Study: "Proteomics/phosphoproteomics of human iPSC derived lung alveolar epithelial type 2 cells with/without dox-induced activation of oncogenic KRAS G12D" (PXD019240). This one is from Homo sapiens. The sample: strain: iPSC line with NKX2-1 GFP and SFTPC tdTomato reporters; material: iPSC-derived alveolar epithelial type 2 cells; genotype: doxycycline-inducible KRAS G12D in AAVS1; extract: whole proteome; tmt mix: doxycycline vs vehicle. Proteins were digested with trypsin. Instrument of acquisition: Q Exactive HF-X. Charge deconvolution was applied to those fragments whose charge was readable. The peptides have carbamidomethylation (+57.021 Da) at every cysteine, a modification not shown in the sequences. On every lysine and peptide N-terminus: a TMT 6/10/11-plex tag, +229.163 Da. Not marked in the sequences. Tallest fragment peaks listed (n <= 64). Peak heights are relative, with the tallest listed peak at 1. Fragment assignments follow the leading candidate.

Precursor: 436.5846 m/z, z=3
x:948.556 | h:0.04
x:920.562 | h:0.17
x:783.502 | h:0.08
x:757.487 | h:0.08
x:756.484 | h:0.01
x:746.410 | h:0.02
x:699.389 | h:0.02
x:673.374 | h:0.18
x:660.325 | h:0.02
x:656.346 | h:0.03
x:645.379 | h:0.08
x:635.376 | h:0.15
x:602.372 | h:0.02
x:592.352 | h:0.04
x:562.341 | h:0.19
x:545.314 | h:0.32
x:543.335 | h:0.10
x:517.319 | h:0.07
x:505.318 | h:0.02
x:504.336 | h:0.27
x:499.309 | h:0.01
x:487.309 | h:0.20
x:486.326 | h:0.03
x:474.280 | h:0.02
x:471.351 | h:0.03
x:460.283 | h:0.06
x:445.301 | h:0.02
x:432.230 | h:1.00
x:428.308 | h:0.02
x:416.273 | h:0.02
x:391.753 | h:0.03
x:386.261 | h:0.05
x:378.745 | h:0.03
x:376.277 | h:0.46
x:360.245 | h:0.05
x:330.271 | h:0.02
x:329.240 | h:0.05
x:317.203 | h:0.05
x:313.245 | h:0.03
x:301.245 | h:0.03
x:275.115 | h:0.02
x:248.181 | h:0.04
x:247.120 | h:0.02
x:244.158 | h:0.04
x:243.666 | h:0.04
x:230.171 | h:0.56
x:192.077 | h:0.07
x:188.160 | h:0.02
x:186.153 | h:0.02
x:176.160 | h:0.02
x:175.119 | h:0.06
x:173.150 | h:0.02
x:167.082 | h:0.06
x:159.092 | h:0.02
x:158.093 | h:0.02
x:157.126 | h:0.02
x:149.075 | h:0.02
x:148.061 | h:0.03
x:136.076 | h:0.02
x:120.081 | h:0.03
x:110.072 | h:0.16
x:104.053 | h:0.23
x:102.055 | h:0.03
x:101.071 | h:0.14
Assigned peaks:
y1	376.28
y2	504.34
y3	635.38
b1	317.20
b2	432.23
b3	545.31
b4	673.37
y2-H2O	486.33
y2-NH3	487.31
y2-NH3(2+)	244.16
y4-NH3	746.41
b4-NH3	656.35
a3	517.32
a4	645.38
Imm-Q	101.07
Imm-M	104.05
intact tag	230.17
Interpretation: SDLQMQK [0.99]
PTMs: only the fixed ones | Precursor mass error: -0.1 ppm | Intensity explained: 66% | Bonds covered: 6 of 6 | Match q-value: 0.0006 | Source protein: Probable rRNA-processing protein EBP2 (EBNA1BP2, Q99848) | Precursor neutral mass: 1306.732 Da